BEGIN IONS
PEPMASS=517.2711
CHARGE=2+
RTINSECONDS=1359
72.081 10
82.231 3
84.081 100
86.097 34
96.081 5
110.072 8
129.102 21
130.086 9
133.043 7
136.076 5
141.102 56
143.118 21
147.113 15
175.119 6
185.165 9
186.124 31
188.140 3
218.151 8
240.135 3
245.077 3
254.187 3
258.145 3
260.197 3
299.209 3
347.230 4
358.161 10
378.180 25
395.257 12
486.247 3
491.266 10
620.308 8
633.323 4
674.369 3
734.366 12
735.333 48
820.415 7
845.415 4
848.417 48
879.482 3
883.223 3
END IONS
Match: (+57.02)-KLDEIC(+57.02)AK
Match probability: 0.80
Alternatives: K(+57.02)LDEIC(+57.02)AK (prob. 0.10)
The site of the modification is ambiguous.
Fragment ions under the best match: imm. K-17 84.081, imm. L/I 86.097, y1-18 129.102, y1-17 130.086, imm. C(cam) 133.043, y1 147.113, b1 186.124, y2 218.151, int. DE 245.077, b2 299.209, int. LDE 358.161, y3 378.180, y4 491.266, y5 620.308, y6 735.333, y7 848.417

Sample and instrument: The biological source of the sample is Schistosoma mansoni. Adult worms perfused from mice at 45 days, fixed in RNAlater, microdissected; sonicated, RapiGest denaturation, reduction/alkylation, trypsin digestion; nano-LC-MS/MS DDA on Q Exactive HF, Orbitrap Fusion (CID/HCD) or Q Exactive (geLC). Experimental condition: material: esophageal fragment; time: adult, 45 days after mouse infection. The protease used was trypsin.